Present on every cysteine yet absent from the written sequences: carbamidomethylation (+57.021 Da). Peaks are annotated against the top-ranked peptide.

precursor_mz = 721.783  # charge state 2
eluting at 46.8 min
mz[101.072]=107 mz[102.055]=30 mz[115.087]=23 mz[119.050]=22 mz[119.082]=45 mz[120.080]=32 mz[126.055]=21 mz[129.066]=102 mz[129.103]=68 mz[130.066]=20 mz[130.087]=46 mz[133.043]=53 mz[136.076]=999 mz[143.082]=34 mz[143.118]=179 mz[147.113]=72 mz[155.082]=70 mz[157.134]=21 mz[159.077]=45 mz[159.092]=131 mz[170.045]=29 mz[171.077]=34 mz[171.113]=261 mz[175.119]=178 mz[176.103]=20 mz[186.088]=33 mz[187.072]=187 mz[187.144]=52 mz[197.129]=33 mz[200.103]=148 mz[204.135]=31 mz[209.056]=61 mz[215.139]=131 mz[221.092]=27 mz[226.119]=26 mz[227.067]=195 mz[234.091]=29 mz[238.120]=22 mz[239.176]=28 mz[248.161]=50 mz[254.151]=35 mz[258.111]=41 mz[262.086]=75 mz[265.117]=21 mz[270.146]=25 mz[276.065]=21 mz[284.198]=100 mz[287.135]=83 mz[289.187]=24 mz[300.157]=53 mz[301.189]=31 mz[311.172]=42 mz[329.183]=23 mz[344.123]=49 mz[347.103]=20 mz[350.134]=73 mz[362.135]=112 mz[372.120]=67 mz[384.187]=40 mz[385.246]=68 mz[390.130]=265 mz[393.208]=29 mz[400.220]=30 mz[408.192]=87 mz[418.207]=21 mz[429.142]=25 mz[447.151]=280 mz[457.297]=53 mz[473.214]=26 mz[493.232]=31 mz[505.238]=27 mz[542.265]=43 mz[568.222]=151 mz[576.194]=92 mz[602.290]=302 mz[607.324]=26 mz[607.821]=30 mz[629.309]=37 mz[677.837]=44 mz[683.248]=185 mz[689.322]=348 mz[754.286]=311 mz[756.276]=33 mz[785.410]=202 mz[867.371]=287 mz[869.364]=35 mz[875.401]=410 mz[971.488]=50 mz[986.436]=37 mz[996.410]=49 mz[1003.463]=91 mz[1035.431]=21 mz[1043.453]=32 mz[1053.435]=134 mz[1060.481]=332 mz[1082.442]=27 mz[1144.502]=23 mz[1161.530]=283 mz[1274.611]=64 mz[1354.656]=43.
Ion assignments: 147.113 -> y1 | 248.161 -> y2 | 408.192 -> y3 | 568.222 -> y4 | 683.248 -> y5 | 754.286 -> y6 | 867.371 -> y7 | 996.410 -> y8 | 1053.435 -> y9 | 227.067 -> b2 | 390.130 -> b3 | 447.151 -> b4 | 576.194 -> b5 | 129.103 -> y1-H2O | 130.087 -> y1-NH3 | 1035.431 -> y9-H2O | 209.056 -> b2-H2O | 372.120 -> b3-H2O | 429.142 -> b4-H2O | 102.055 -> a1 | 362.135 -> a3 | 300.157 -> int GEL | 347.103 -> int ADC | 350.134 -> int YGE | 133.043 -> immonium C(cam) | 136.076 -> immonium Y
Candidate sequences:
1. EN[Ammonia-loss]YGELADCCTK (fair)

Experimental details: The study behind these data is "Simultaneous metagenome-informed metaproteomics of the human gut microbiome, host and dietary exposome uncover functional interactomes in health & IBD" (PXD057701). Species listed for the study: Homo sapiens and Mus musculus. Digestion enzyme: trypsin. Peptide fragmentation: HCD.